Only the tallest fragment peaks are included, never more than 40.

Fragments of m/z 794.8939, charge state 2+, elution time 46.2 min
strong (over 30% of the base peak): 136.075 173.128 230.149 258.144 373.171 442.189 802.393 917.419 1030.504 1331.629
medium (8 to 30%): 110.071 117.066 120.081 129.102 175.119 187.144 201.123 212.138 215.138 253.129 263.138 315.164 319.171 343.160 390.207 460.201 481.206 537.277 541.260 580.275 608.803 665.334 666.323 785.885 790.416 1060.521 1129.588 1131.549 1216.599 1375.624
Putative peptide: [Carbamidomethyl]-SLDSVLDHQFASGR
Conf.: 0.30
Alternatives: something unlisted, probability 0.70
Assigned peaks: {"175.119": "y1", "319.171": "y3", "390.207": "y4", "537.277": "y5", "665.334": "y6", "802.393": "y7", "917.419": "y8", "1030.504": "y9", "1216.599": "y11", "608.803": "y11++", "1331.629": "y12", "666.323": "y12++", "258.144": "b2", "373.171": "b3", "460.201": "b4", "442.189": "b4-H2O", "541.260": "b5-H2O", "117.066": "a1", "230.149": "a2", "785.885": "precursor-H2O++", "110.071": "immonium H", "120.081": "immonium F"}

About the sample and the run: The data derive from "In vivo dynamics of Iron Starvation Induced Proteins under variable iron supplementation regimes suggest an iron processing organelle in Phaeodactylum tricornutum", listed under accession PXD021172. In terms of species, the sample is from Phaeodactylum tricornutum. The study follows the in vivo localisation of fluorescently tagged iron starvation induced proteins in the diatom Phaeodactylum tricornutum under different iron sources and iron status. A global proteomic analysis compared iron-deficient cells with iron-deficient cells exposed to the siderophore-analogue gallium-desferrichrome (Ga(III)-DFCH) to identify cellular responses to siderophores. Experimental condition: material: cells. The peptides come from proteins digested with trypsin. Note that the instrument was Q Exactive Plus.